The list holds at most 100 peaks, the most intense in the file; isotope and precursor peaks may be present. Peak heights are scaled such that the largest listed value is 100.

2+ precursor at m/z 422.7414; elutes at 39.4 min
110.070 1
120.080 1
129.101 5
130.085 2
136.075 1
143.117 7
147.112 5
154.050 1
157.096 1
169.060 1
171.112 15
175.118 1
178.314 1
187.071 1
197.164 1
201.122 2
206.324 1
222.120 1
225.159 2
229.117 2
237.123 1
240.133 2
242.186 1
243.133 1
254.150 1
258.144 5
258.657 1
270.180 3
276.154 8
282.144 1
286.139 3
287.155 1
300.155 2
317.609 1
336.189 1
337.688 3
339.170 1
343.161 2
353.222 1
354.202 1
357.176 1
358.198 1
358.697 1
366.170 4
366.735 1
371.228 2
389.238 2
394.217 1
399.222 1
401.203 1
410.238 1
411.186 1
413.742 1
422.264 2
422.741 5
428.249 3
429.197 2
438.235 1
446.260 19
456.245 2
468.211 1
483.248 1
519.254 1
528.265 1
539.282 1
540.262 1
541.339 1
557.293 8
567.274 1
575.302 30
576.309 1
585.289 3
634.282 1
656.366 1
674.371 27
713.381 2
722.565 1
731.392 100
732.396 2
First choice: LGVEGLEK (confidence 0.99)
Molecular formula: C37H65N9O13; Calculated monoisotopic mass: 843.4702 Da; Precursor mass error: -2.3 ppm; Share of listed intensity explained: 89%; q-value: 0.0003; Residues the ladder does not order: none
Peak labels:
m/z 129.10: y1-H2O+
m/z 130.09: y1-NH3+
m/z 143.12: a2+
m/z 147.11: y1+
m/z 157.10: GV internal
m/z 169.06: EG-H2O internal
m/z 171.11: b2+
m/z 187.07: EG internal
m/z 201.12: VE-CO internal
m/z 229.12: VE internal
m/z 242.19: a3+
m/z 243.13: LE internal
m/z 258.14: y2-H2O+
m/z 270.18: b3+
m/z 276.15: y2+
m/z 282.14: EGL-H2O internal
m/z 286.14: GVE internal
m/z 300.16: EGL internal
m/z 337.69: y6++
m/z 343.16: GVEG internal
m/z 371.23: y3-H2O+
m/z 389.24: y3+
m/z 399.22: b4+
m/z 422.74: precursor++
m/z 428.25: y4-H2O+
m/z 429.20: EGLE internal
m/z 438.24: b5-H2O+
m/z 446.26: y4+
m/z 456.25: b5+
m/z 557.29: y5-H2O+
m/z 575.30: y5+
m/z 576.31: y5+ M+1
m/z 674.37: y6+
m/z 713.38: y7-H2O+
m/z 731.39: y7+
m/z 732.40: y7+ M+1

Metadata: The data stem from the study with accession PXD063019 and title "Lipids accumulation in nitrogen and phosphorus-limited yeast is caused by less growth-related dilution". The study's record names Yarrowia lipolytica and Rhodotorula toruloides. Sample conditions: strain: IFO0880; material: cells; method: label-free data-dependent acquisition, Orbitrap Fusion Lumos. The enzyme used for digestion was trypsin. Tandem mass spectra were obtained by HCD.